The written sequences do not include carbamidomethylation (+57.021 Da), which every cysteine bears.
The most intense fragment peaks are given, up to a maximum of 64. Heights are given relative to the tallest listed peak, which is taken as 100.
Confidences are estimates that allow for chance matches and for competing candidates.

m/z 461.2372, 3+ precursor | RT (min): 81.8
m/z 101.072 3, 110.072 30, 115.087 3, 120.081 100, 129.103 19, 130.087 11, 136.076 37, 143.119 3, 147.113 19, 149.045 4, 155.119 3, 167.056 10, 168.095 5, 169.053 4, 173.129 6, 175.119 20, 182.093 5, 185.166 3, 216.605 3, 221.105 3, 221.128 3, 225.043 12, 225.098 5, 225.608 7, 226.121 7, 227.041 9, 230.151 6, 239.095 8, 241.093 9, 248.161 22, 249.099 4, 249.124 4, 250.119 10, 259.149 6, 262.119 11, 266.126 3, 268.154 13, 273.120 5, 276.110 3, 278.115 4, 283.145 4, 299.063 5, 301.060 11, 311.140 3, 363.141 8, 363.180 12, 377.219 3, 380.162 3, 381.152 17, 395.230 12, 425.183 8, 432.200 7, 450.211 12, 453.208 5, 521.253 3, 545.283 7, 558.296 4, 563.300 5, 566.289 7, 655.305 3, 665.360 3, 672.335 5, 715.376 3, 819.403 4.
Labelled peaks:
y1: 147.113
y2: 248.161
y3: 395.230
y4: 558.296
y5: 672.335
y6: 819.403
b2: 226.121
b3: 363.180
b3^2: 182.093
b4: 450.211
b4^2: 225.608
b5: 563.300
y1-H2O: 129.103
y1-NH3: 130.087
y2-H2O: 230.151
y3-H2O: 377.219
y5-NH3: 655.305
b4-H2O: 432.200
b4-H2O^2: 216.605
b5-H2O: 545.283
FT-CO internal: 221.128
HS internal: 225.098
FT internal: 249.124
NY-CO internal: 250.119
FN internal: 262.119
QH internal: 266.126
NY internal: 278.115
YF-CO internal: 283.145
YF internal: 311.140
FNY internal: 425.183
Imm-Q: 101.072
Imm-H: 110.072
Imm-F: 120.081
Imm-Y: 136.076
Candidates, best first:
- PQHSLFNYFTK, 0.99
Theoretical neutral mass: 1380.6826 Da | Precursor mass error: +5.2 ppm | Bonds covered: 9 of 10 | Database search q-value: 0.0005 | From protein: Splicing factor 3A subunit 1 (SF3A1, Q15459) | Location: 200-210 | Neutral mass: 1380.690 Da | Order taken from the database: P1-Q2

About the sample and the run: The sample under study is from Homo sapiens. Proteolysis: trypsin. Spectra from Q Exactive, fragmentation method HCD.